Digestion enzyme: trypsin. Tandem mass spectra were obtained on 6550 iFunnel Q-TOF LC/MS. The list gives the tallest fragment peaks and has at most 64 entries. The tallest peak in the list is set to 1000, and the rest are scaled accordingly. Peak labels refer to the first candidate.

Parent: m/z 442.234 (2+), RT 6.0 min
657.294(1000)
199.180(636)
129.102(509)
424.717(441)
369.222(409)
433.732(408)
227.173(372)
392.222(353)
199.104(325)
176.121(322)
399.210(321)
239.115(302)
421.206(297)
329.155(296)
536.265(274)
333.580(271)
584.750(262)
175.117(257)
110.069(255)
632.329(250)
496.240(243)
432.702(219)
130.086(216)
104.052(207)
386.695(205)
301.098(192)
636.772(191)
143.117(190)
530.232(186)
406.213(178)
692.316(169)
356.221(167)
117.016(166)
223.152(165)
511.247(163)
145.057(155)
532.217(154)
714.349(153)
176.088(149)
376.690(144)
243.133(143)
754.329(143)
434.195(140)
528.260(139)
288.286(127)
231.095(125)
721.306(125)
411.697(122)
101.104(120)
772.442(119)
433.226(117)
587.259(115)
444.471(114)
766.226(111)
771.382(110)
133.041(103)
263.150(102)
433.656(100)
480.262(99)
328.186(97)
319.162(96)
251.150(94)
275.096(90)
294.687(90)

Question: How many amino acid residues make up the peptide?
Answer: Number of residues: 7.

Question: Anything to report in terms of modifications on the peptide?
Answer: None.

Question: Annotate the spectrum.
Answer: y1 +R at 175.117; y3 +HS at 399.210; y4 +E at 528.260; y5 +E at 657.294; y5(2+) at 329.155; b2 +LL at 227.173; b3 +E at 356.221; y6-18(2+) at 376.690; a2 at 199.180; parent-18(2+) at 433.226; imm H at 110.069

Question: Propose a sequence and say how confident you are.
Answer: LLEEHSR
Probability: 90%

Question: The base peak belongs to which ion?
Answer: The signal at m/z 657.294 corresponds to y5, namely the last 5 residues (EEHSR), charge 1+.

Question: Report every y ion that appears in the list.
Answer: y1, y3, y4 and y5.

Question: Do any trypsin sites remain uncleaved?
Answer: No missed cleavages.